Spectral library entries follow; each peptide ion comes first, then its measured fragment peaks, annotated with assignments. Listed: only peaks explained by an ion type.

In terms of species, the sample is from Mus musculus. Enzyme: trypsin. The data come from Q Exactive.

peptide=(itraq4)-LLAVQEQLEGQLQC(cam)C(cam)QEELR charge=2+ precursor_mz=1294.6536
(145.109 24) cleaved tag|(175.119 22) y(1)|(230.199 8) a(1)|(258.192 37) b(1)|(288.202 13) y(2)|(371.277 36) b(2)
(414.320 10) a(3)|(417.245 12) y(3)|(442.314 100) b(3)|(541.383 26) b(4)|(669.442 15) b(5)|(798.486 10) b(6)
(926.548 16) b(7)|(1122.455 7) y(8)|(1420.636 8) y(11)
How sure: 0.99

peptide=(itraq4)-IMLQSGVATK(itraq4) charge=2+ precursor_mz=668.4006
(145.108 100) cleaved tag|(230.198 22) a(1)|(258.194 38) b(1)|(291.215 84) y(1)|(389.234 41) b(2)|(392.262 58) y(2)
(463.299 47) y(3)|(474.322 18) a(3)|(502.318 35) b(3)|(562.369 11) y(4)|(619.391 33) y(5)|(630.376 21) b(4)
(706.422 46) y(6)|(756.420 10) b(6)-H2O|(817.455 26) y(7)-NH3|(834.482 24) y(7)|(947.565 28) y(8)|(1078.610 43) y(9)
How sure: 0.99

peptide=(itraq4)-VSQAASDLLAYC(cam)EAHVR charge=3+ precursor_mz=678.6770
(110.071 14) immonium H|(133.043 5) immonium C(cam)|(136.076 30) immonium Y|(145.109 20) cleaved tag|(175.119 21) y(1)|(274.188 8) y(2)
(386.181 5) y(6)^2+|(394.220 5) y(3)-NH3|(411.246 9) y(3)|(459.269 18) b(3)|(482.284 20) y(4)|(530.306 39) b(4)
(601.344 23) b(5)|(611.327 17) y(5)|(771.357 38) y(6)|(785.388 7) b(7)-H2O|(803.403 100) b(7)|(916.488 29) b(8)
(934.420 39) y(7)|(1005.457 54) y(8)|(1118.540 15) y(9)
How sure: 0.99

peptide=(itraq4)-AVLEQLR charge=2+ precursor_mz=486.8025
(101.071 10) immonium Q|(102.055 10) immonium E|(112.087 12) immonium R-NH3|(145.108 68) cleaved tag|(158.092 26) y(1)-NH3|(175.119 100) y(1)
(188.150 19) a(1)|(216.146 40) b(1)|(287.220 10) a(2)|(315.215 27) b(2)|(416.262 17) y(3)|(428.299 17) b(3)
(545.305 15) y(4)|(557.342 20) b(4)|(658.389 32) y(5)|(757.457 49) y(6)
How sure: 0.99

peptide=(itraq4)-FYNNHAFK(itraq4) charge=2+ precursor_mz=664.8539
(110.071 29) immonium H|(120.080 6) immonium F|(136.075 8) immonium Y|(145.109 70) cleaved tag|(209.103 9) int. HA|(252.109 5) int. NH
(264.183 14) a(1)|(291.214 100) y(1)|(292.177 29) b(1)|(366.152 5) int. NNH|(438.283 68) y(2)|(509.321 62) y(3)
(541.288 5) a(3)|(569.285 16) b(3)|(646.383 27) y(4)|(655.330 8) a(4)|(656.338 14) parent-NH3^2+|(683.327 31) b(4)
(743.395 7) y(5)-NH3|(760.420 11) y(5)|(792.387 13) a(5)|(803.357 8) b(5)-NH3|(820.386 19) b(5)|(874.474 11) y(6)
(891.422 10) b(6)|(1037.531 18) y(7)
How sure: 0.99

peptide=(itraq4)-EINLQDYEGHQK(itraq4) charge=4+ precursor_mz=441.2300
(110.071 73) immonium H|(136.076 91) immonium Y|(145.109 30) cleaved tag|(274.152 11) b(1)|(278.670 9) y(3)^2+|(291.215 100) y(1)
(307.181 5) y(4)^2+|(362.697 4) y(5)-H2O^2+|(387.235 10) b(2)|(401.263 6) y(2)-H2O|(402.247 14) y(2)-NH3|(419.274 16) y(2)
(501.280 27) b(3)|(556.334 5) y(3)|(613.355 8) y(4)
How sure: 0.99